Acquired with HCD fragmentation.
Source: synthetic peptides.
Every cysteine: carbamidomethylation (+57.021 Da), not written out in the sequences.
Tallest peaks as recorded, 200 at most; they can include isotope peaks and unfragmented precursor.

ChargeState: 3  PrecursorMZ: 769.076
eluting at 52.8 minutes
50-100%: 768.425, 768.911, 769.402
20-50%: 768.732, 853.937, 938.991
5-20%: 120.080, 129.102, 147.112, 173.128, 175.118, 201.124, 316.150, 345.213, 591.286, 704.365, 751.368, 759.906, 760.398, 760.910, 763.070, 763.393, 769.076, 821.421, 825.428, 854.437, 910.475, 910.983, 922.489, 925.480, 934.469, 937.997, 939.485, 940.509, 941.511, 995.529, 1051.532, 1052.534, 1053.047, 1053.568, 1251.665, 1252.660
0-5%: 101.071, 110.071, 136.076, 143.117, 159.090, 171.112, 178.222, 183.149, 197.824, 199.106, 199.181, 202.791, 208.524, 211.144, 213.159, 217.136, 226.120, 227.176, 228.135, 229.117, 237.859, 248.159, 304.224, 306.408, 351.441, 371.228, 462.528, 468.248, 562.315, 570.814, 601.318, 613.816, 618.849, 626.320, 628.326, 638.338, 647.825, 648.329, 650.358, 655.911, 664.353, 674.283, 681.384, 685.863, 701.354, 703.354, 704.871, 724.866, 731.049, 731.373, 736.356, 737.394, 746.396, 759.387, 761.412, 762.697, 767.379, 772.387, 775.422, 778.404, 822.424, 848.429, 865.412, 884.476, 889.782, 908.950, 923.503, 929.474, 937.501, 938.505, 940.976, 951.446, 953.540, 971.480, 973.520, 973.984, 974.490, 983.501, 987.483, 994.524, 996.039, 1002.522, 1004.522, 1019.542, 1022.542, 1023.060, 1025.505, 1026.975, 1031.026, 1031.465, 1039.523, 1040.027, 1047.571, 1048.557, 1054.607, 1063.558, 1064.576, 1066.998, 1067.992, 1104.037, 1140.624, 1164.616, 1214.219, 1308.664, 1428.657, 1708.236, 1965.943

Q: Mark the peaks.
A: {"175.12": "y1 +R", "591.29": "y11++", "647.83": "y12++ +L", "704.37": "y13++ +L", "760.91": "y14++ +L", "825.43": "y15++ +E", "853.94": "y16++ +G", "910.48": "y17++ +L", "938.99": "y18++ +G", "995.53": "y19++ +L", "1053.05": "y20++ +D", "201.12": "b2 +SL", "316.15": "b3 +D", "468.25": "b5-H2O", "767.38": "b8-H2O", "173.13": "a2", "763.07": "p-H2O+++", "763.39": "p-NH3+++", "769.08": "p+++", "226.12": "internal-GAP", "228.14": "internal-GLG", "110.07": "imm(H)", "648.33": "y12++ 13C", "704.87": "y13++ 13C", "761.41": "y14++ 13C", "854.44": "y16++ 13C", "910.98": "y17++ 13C", "939.49": "y18++ 13C", "996.04": "y19++ 13C"}

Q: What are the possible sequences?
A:
#1 SLDLGLGELLLGAPAARDCAHR (prob. 0.99)

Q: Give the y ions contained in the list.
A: y1, y11, y12, y13, y14, y15, y16, y17, y18, y19 and y20.

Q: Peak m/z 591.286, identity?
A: For m/z 591.286, the assignment is y11++: the last 11 residues (GAPAARDCAHR), charge 2+.